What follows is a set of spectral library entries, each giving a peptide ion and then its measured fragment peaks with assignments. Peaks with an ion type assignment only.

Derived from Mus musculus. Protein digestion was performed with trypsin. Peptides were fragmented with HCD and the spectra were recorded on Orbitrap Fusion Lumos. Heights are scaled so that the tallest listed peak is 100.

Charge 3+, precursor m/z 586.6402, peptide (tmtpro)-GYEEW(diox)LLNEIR
102.055 17 immonium E
136.076 6 immonium Y
158.093 5 y1-NH3
175.119 30 y1
228.134 5 int LN
244.093 8 int NE
271.177 8 y2-NH3
288.203 43 y2
330.108 4 int EW(diox)-H2O
348.119 4 int EW(diox)
357.177 10 int LNE
362.236 25 b1
417.246 14 y3
497.305 15 a2
514.262 13 y4-NH3
525.299 50 b2
531.289 84 y4
626.348 11 a3
644.373 100 y5
654.342 51 b3
755.389 5 a4
757.457 39 y6
783.385 31 b4
958.501 9 y7-NH3
973.459 16 a5
975.525 12 y7
983.444 6 b5-H2O
1001.454 64 b5
1086.551 6 y8-H2O
1104.568 8 y8
1114.539 12 b6
Certainty: good

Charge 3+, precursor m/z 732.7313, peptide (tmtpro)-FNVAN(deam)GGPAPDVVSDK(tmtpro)
141.102 11 int PA-CO
169.097 23 int PA
185.092 11 int PD-CO
213.087 68 int PD
305.215 17 intact tag
312.156 46 int PDV
451.320 68 y1
452.284 13 b1
566.330 28 b2
635.369 17 y3-H2O
637.401 12 a3
653.380 100 y3
665.395 47 b3
736.432 58 b4
752.448 50 y4
908.481 21 b6
947.493 17 b7-H2O
965.502 61 b7
1063.596 26 y7
1105.597 13 a9
1133.592 29 b9
Certainty: firm

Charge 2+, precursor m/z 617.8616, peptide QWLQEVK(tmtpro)
101.071 7 a1
159.092 7 immonium W
240.098 4 int QE-H2O
242.150 16 int LQ
258.109 13 int QE
287.151 50 a2
297.135 32 b2-H2O
298.119 15 b2-NH3
305.215 6 intact tag
315.146 29 b2
371.193 7 int LQE
395.244 12 y4-H2O^2
410.220 12 b3-H2O
411.203 13 b3-NH3
428.230 22 b3
451.321 100 y1
538.279 9 b4-H2O
550.389 66 y2
608.856 26 p-H2O^2
661.422 13 y3-H2O
667.322 8 b5-H2O
668.304 4 b5-NH3
679.432 56 y3
766.388 4 b6-H2O
789.480 8 y4-H2O
790.465 27 y4-NH3
807.491 40 y4
920.576 38 y5
Certainty: firm

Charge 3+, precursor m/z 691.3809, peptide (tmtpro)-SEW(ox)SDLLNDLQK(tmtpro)
305.215 17 intact tag
343.161 20 int LND
451.320 100 y1
521.290 26 b2
561.368 9 y2-H2O
562.355 16 y2-NH3
579.379 42 y2
723.357 11 b3
921.533 17 y5
925.423 100 b5
1038.501 37 b6
Certainty: good

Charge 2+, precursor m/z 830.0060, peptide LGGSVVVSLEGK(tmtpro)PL
229.154 35 y2
297.156 66 b4-H2O
301.151 40 int GGSV
305.214 100 intact tag
315.166 39 b4
386.240 34 a5
396.224 45 b5-H2O
414.234 46 b5
495.291 42 b6-H2O
513.304 29 b6
619.373 89 int EGK(tmtpro)
718.480 59 y4
732.456 39 int LEGK(tmtpro)
847.523 43 y5
1047.628 80 y7
1146.705 57 y8
Certainty: firm

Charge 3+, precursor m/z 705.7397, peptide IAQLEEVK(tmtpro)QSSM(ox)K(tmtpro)
101.071 51 immonium Q
157.133 20 a2
185.129 30 b2
305.214 44 intact tag
313.187 100 b3
372.177 16 int LEE
442.231 17 y5-NH3^2
451.320 92 y1
534.359 26 y2-CH4SO
598.356 17 y2
621.388 45 y3-CH4SO
634.894 60 y6-CH4SO^2
661.423 18 int EVK(tmtpro)
666.895 46 y6^2
685.389 48 y3
708.422 59 y4-CH4SO
748.948 23 y8-CH4SO^2
772.420 47 y4
780.949 22 y8^2
790.465 20 int EEVK(tmtpro)
813.472 29 y9-CH4SO^2
836.478 28 y5-CH4SO
845.473 35 y9^2
870.013 29 y10-CH4SO^2
900.481 19 y5
902.010 19 y10^2
Certainty: firm